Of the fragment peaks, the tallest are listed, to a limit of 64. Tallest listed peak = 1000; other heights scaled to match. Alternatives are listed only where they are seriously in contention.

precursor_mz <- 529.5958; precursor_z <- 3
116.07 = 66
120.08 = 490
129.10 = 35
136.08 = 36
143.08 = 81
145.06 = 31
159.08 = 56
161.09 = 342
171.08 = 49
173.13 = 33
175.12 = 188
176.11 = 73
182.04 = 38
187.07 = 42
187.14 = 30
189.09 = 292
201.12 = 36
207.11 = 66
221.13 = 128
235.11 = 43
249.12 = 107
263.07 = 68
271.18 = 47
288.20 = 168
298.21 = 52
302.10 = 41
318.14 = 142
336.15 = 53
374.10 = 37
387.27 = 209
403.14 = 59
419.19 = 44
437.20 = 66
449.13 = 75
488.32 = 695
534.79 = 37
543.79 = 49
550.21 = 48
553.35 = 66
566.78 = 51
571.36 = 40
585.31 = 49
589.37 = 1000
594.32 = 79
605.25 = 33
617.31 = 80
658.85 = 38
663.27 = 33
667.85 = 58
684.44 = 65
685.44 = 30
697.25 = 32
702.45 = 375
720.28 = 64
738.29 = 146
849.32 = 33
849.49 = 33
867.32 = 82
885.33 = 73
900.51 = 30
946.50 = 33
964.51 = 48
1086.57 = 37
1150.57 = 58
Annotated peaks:
175.12 → y1
288.20 → y2
387.27 → y3
488.32 → y4
589.37 → y5
702.45 → y6
849.49 → y7
964.51 → y8
1150.57 → y10
189.09 → b2
336.15 → b3
437.20 → b4
738.29 → b7
885.33 → b8
271.18 → y2-NH3
571.36 → y5-H2O
684.44 → y6-H2O
900.51 → y8-CH4SO
946.50 → y8-H2O
566.78 → y10-H2O²⁺
617.31 → y11-H2O²⁺
171.08 → b2-H2O
318.14 → b3-H2O
419.19 → b4-H2O
605.25 → b6-H2O
720.28 → b7-H2O
867.32 → b8-H2O
161.09 → a2
159.08 → int. TG
173.13 → int. TV-CO
187.07 → int. GE
201.12 → int. TV
207.11 → int. SF-CO
221.13 → int. FT-CO
235.11 → int. SF
249.12 → int. FT
263.07 → int. DM[Oxidation]
302.10 → int. GED
403.14 → int. TGED
449.13 → int. GEDM[Oxidation]
120.08 → imm(F)
Proposed peptides: {"TSFTGEDM[Oxidation]LTTVLR": 0.99}
PTMs: oxidation on M8 | Chemical formula: C67H111N17O25S | Calculated monoisotopic mass: 1585.7658 Da | Matched intensity: 84% | Precursor neutral mass: 1585.766 Da | Stretches of unproven order: T1-S2, G5-E6

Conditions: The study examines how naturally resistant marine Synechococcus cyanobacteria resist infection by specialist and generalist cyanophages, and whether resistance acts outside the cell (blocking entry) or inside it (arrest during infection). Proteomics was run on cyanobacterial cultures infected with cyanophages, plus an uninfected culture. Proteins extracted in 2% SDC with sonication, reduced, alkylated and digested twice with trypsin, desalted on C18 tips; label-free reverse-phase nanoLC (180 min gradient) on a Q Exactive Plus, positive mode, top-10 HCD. Recorded for this sample: organism: Synechococcus; treatment: cyanophage infection. The sample was digested using trypsin. The peptide ions were fragmented by HCD.